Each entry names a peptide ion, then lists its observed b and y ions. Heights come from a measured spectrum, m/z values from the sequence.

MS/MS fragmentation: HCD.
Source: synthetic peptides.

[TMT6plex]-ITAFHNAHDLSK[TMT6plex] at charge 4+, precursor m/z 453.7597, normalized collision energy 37
<pre>
343.254|110 = b(1)
374.540|90 = b(8)^3
376.276|330 = y(1)
384.210|10 = y(8)^3
400.237|210 = b(5)^2
412.882|200 = b(9)^3
414.742|70 = y(5)^2
444.302|240 = b(2)
450.261|10 = y(6)^2
457.258|490 = b(6)^2
463.308|999 = y(2)
492.777|370 = b(7)^2
507.283|30 = y(7)^2
515.339|470 = b(3)
561.306|50 = b(8)^2
575.812|50 = y(8)^2
576.392|240 = y(3)
618.820|160 = b(9)^2
662.407|380 = b(4)
691.419|180 = y(4)
799.466|50 = b(5)
828.478|40 = y(5)
899.515|30 = y(6)
913.509|50 = b(6)
984.546|50 = b(7)
1013.558|10 = y(7)
</pre>

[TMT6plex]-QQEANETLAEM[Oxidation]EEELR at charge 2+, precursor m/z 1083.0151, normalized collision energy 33
<pre>
175.119|526 = y(1)
288.203|683 = y(2)
358.229|999 = b(1)
417.246|263 = y(3)
486.287|473 = b(2)
546.288|368 = y(4)
615.330|683 = b(3)
675.331|105 = y(5)
686.367|368 = b(4)
800.410|263 = b(5)
822.366|105 = y(6)
929.453|368 = b(6)
1030.500|315 = b(7)
1143.584|210 = b(8)
1214.621|210 = b(9)
1343.664|158 = b(10)
</pre>

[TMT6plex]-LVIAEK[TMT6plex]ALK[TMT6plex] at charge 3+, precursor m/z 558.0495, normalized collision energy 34
<pre>
343.254|659 = b(1)
376.276|320 = y(1)
442.323|460 = b(2)
459.331|519 = y(4)^2
489.360|200 = y(2)
523.852|190 = y(5)^2
555.407|280 = b(3)
556.876|430 = b(6)^2
559.371|669 = y(6)^2
560.397|260 = y(3)
592.394|290 = b(7)^2
615.913|849 = y(7)^2
626.444|140 = b(4)
648.936|270 = b(8)^2
665.447|999 = y(8)^2
755.486|190 = b(5)
</pre>

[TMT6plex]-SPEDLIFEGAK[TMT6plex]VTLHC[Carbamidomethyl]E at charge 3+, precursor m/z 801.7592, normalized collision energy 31
<pre>
308.091|533 = y(2)
317.202|266 = b(1)
445.150|866 = y(3)
558.234|200 = y(4)
622.337|266 = y(9)^2
658.325|333 = b(4)
659.282|200 = y(5)
686.858|67 = y(10)^2
758.350|133 = y(6)
760.392|266 = y(11)^2
771.409|533 = b(5)
823.464|400 = b(11)^2
872.998|533 = b(12)^2
884.493|333 = b(6)
923.522|599 = b(13)^2
980.064|999 = b(14)^2
1031.561|67 = b(7)
1044.038|133 = y(16)^2
1048.593|333 = b(15)^2
1160.604|200 = b(8)
</pre>

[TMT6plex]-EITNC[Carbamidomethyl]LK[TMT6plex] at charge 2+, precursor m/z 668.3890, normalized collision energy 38
<pre>
359.213|999 = b(1)
376.276|609 = y(1)
472.297|470 = b(2)
489.360|210 = y(2)
573.345|230 = b(3)
649.390|260 = y(3)
687.387|240 = b(4)
763.433|290 = y(4)
847.418|320 = b(5)
864.481|490 = y(5)
960.502|190 = b(6)
977.565|310 = y(6)
</pre>

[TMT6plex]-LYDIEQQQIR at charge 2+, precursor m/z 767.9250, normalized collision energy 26
<pre>
175.119|290 = y(1)
343.254|500 = b(1)
506.318|180 = b(2)
544.320|40 = y(4)
621.345|999 = b(3)
672.379|290 = y(5)
734.429|170 = b(4)
801.421|130 = y(6)
863.471|350 = b(5)
914.505|769 = y(7)
991.530|120 = b(6)
1029.532|140 = y(8)
1119.588|120 = b(7)
1192.596|420 = y(9)
1247.647|100 = b(8)
1360.731|160 = b(9)
</pre>

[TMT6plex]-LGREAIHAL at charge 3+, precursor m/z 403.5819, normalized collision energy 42
<pre>
132.102|320 = y(1)
203.139|80 = y(2)
278.692|220 = b(3)^2
340.198|30 = y(3)
343.213|689 = b(4)^2
343.254|90 = b(1)
378.732|999 = b(5)^2
400.276|70 = b(2)
435.274|240 = b(6)^2
503.803|20 = b(7)^2
556.377|20 = b(3)
685.419|90 = b(4)
756.457|120 = b(5)
869.541|30 = b(6)
</pre>

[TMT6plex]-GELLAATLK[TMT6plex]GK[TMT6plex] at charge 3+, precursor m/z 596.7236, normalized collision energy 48
<pre>
287.192|270 = b(1)
376.276|180 = y(1)
395.781|40 = y(3)^2
416.234|999 = b(2)
433.297|480 = y(2)
502.847|40 = y(5)^2
529.318|659 = b(3)
538.366|30 = y(6)^2
573.884|40 = y(7)^2
630.426|30 = y(8)^2
642.402|440 = b(4)
678.437|20 = b(9)^2
686.968|10 = y(9)^2
713.440|330 = b(5)
784.477|170 = b(6)
790.555|50 = y(3)
885.524|100 = b(7)
903.639|30 = y(4)
998.608|30 = b(8)
1004.687|30 = y(5)
1075.724|30 = y(6)
1146.761|30 = y(7)
</pre>

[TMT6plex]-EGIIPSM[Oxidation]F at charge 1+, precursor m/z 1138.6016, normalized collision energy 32
<pre>
313.122|30 = y(2)
359.213|60 = b(1)
400.154|20 = y(3)
416.234|150 = b(2)
497.206|100 = y(4)
529.318|939 = b(3)
610.291|20 = y(5)
642.402|999 = b(4)
739.455|20 = b(5)
826.487|70 = b(6)
973.523|20 = b(7)
</pre>

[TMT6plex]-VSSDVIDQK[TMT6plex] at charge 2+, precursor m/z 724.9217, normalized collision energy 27
<pre>
329.239|300 = b(1)
376.276|160 = y(1)
416.271|80 = b(2)
503.303|30 = b(3)
504.334|999 = y(2)
618.330|350 = b(4)
717.398|170 = b(5)
732.445|120 = y(4)
830.482|90 = b(6)
831.514|270 = y(5)
945.509|629 = b(7)
1033.573|30 = y(7)
1073.568|30 = b(8)
1120.605|190 = y(8)
</pre>

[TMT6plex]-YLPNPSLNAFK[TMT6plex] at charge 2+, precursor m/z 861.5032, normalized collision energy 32
<pre>
376.276|430 = y(1)
393.234|829 = b(1)
503.300|70 = y(7)^2
506.318|999 = b(2)
523.344|180 = y(2)
594.381|150 = y(3)
603.370|30 = b(3)
608.848|40 = y(9)^2
665.390|80 = y(10)^2
708.424|210 = y(4)
717.413|250 = b(4)
814.466|10 = b(5)
821.508|90 = y(5)
901.498|50 = b(6)
908.540|50 = y(6)
1005.593|460 = y(7)
1014.582|50 = b(7)
1119.636|80 = y(8)
1128.625|50 = b(8)
1199.662|110 = b(9)
1216.689|769 = y(9)
1329.773|120 = y(10)
1346.731|80 = b(10)
</pre>